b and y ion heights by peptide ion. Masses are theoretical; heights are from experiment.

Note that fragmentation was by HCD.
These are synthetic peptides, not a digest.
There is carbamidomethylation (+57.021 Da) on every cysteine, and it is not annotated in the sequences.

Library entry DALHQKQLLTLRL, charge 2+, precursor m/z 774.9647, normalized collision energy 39
132.102 / 0.05 "y1"
187.071 / 0.30 "b2"
288.203 / 0.23 "y2"
300.155 / 0.08 "b3"
401.287 / 0.15 "y3"
437.214 / 0.54 "b4"
502.335 / 0.35 "y4"
565.273 / 0.18 "b5"
615.419 / 0.47 "y5"
625.391 / 0.30 "y10²⁺"
681.933 / 0.03 "y11²⁺"
693.368 / 0.07 "b6"
728.503 / 0.37 "y6"
856.561 / 0.69 "y7"
934.510 / 0.04 "b8"
984.656 / 1.00 "y8"
1112.715 / 0.86 "y9"
1249.774 / 0.22 "y10"

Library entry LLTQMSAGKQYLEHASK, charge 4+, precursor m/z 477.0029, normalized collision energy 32
147.113 / 0.33 "y1"
227.175 / 0.28 "b2"
234.145 / 0.19 "y2"
305.182 / 0.18 "y3"
440.230 / 0.05 "y12³⁺"
442.241 / 0.31 "y4"
571.283 / 0.25 "y5"
580.807 / 0.25 "y10²⁺"
616.325 / 0.26 "y11²⁺"
659.841 / 0.76 "y12²⁺"
684.367 / 0.23 "y6"
725.361 / 1.00 "y13²⁺"
789.391 / 0.12 "y14²⁺"
839.914 / 0.12 "y15²⁺"
847.431 / 0.28 "y7"
975.489 / 0.16 "y8"

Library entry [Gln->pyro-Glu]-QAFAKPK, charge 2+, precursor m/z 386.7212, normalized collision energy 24
147.113 / 0.11 "y1"
183.076 / 0.14 "b2"
222.152 / 0.03 "y4²⁺"
244.166 / 0.79 "y2"
295.687 / 1.00 "y5²⁺"
330.145 / 0.51 "b3"
331.205 / 0.12 "y6²⁺"
372.261 / 0.65 "y3"
401.182 / 0.13 "b4"
443.298 / 0.65 "y4"
529.277 / 0.03 "b5"
590.366 / 0.17 "y5"
626.330 / 0.05 "b6"

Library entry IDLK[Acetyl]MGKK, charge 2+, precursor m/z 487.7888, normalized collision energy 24
147.113 / 0.25 "y1"
229.118 / 0.45 "b2"
275.208 / 0.03 "y2"
332.229 / 0.13 "y3"
342.202 / 0.06 "b3"
373.733 / 1.00 "y6²⁺"
431.247 / 0.51 "y7²⁺"
463.270 / 0.30 "y4"
512.308 / 0.14 "b4"
633.375 / 0.38 "y5"
643.348 / 0.06 "b5"
700.370 / 0.03 "b6"
746.459 / 0.76 "y6"
828.465 / 0.08 "b7"
861.486 / 0.85 "y7"

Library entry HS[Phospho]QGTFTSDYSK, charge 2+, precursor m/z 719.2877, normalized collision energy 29
147.113 / 0.41 "y1"
234.145 / 0.85 "y2"
305.065 / 0.63 "b2"
397.208 / 1.00 "y3"
420.158 / 0.09 "b7²⁺"
433.123 / 0.07 "b3"
490.145 / 0.10 "b4"
512.235 / 0.20 "y4"
591.192 / 0.08 "b5"
599.267 / 0.37 "y5"
700.315 / 0.43 "y6"
738.261 / 0.13 "b6"
839.308 / 0.07 "b7"
847.383 / 0.29 "y7"
948.431 / 0.13 "y8"
1005.452 / 0.59 "y9"
1041.367 / 0.56 "b9"
1133.511 / 0.46 "y10"
1204.431 / 0.15 "b10"
1300.509 / 0.34 "y11"

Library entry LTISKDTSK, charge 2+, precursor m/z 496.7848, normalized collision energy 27
147.113 / 0.38 "y1"
215.139 / 0.49 "b2"
234.145 / 0.07 "y2"
335.193 / 0.19 "y3"
389.719 / 0.70 "y7²⁺"
440.243 / 0.91 "y8²⁺"
450.219 / 0.17 "y4"
578.314 / 0.17 "y5"
658.377 / 0.15 "b6"
665.346 / 0.89 "y6"
778.430 / 1.00 "y7"
846.457 / 0.07 "b8"
879.478 / 0.25 "y8"

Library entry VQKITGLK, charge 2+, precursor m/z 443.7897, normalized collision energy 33
147.113 / 0.81 "y1"
228.134 / 0.26 "b2"
260.197 / 0.09 "y2"
317.218 / 0.23 "y3"
418.266 / 0.57 "y4"
469.313 / 0.07 "b4"
531.350 / 0.51 "y5"
627.382 / 0.02 "b6"
659.445 / 1.00 "y6"
787.504 / 0.20 "y7"

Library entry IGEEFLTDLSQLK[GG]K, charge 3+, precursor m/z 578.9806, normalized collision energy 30
147.113 / 0.21 "y1"
171.113 / 0.23 "b2"
300.155 / 0.14 "b3"
359.216 / 0.11 "y5²⁺"
389.251 / 0.38 "y2"
415.758 / 0.08 "y6²⁺"
429.198 / 0.16 "b4"
502.335 / 0.48 "y3"
523.796 / 0.09 "y8²⁺"
576.266 / 0.39 "b5"
580.338 / 0.04 "y9²⁺"
630.393 / 0.30 "y4"
653.872 / 0.10 "y10²⁺"
689.350 / 0.20 "b6"
717.425 / 1.00 "y5"
782.914 / 0.10 "y12²⁺"
790.398 / 0.04 "b7"
811.425 / 0.39 "y13²⁺"
830.509 / 0.26 "y6"
905.425 / 0.46 "b8"
945.536 / 0.43 "y7"
1018.509 / 0.07 "b9"
1046.584 / 0.55 "y8"
1159.668 / 0.11 "y9"
1233.600 / 0.03 "b11"

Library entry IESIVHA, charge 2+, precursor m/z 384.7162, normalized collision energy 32
227.114 / 1.00 "y2"
243.134 / 0.10 "b2"
326.182 / 0.29 "y3"
330.166 / 0.12 "b3"
526.298 / 0.20 "y5"
655.341 / 0.13 "y6"

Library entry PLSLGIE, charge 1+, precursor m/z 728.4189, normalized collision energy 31
148.060 / 0.38 "y1"
211.144 / 0.26 "b2"
261.145 / 0.06 "y2"
298.176 / 0.45 "b3"
411.260 / 0.31 "b4"
431.250 / 0.21 "y4"
468.282 / 0.64 "b5"
518.282 / 0.24 "y5"
581.366 / 1.00 "b6"